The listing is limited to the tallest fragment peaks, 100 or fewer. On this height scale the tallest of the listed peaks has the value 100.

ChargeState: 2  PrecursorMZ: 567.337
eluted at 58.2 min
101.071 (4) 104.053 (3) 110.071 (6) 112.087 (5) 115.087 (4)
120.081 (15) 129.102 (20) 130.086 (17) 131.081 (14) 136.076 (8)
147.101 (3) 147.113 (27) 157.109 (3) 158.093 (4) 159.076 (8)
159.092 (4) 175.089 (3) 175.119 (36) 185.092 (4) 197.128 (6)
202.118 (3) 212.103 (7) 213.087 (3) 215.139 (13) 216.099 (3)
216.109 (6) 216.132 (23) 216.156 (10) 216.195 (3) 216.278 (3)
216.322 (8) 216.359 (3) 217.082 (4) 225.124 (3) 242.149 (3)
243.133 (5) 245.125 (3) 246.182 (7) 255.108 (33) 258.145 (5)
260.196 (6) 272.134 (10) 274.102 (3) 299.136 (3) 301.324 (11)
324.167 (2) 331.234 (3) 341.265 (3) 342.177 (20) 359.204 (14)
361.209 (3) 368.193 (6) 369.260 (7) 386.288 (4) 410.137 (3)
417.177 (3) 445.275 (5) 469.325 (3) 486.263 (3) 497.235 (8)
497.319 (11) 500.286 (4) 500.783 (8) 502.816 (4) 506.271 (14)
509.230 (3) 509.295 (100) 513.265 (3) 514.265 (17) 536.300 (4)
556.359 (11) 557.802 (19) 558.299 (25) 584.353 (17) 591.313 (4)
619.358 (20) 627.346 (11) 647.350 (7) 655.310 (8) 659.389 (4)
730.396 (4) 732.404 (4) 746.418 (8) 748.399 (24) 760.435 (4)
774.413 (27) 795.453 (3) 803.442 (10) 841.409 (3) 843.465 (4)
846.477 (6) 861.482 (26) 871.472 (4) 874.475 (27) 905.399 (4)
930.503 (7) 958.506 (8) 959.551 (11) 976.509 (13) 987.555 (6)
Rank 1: ELRGYLAAIK [90%]
Molecular formula: C52H88N14O14
Calculated monoisotopic mass: 1132.6604 Da
Intensity explained: 17%
Backbone bonds with an ion: 6 of 9
Observed mass: 1132.659 Da
Annotation: 112.087 [R-NH3 immonium]; 129.102 [y1-H2O]; 130.086 [y1-NH3]; 136.076 [Y immonium]; 147.113 [y1]; 215.139 [a2]; 225.124 [b2-H2O]; 243.133 [b2]; 260.196 [y2]; 331.234 [y3]; 502.816 [y9 2+]; 732.404 [b6]; 803.442 [b7]; 846.477 [a8]; 874.475 [b8]; 987.555 [b9]
Probably mixed in: DRIEIFPSR (2+, m/z 566.81): 175.119 [y1]; 272.134 [b2]; 359.204 [y3]; 506.271 [y4]; 514.265 [b4]; 619.358 [y5]; 627.346 [b5]; 748.399 [y6]; 774.413 [b6]; 861.482 [y7]; 871.472 [b7]

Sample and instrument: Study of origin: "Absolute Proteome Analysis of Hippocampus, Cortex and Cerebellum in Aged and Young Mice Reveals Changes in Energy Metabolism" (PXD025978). The sample was obtained from Mus musculus. Sample details: strain: C57BL/10J; extract: SDS lysate, MED FASP LysC and trypsin digest. Digestion of the proteins employed trypsin. Spectra were acquired by HCD fragmentation; the instrument was Q Exactive HF.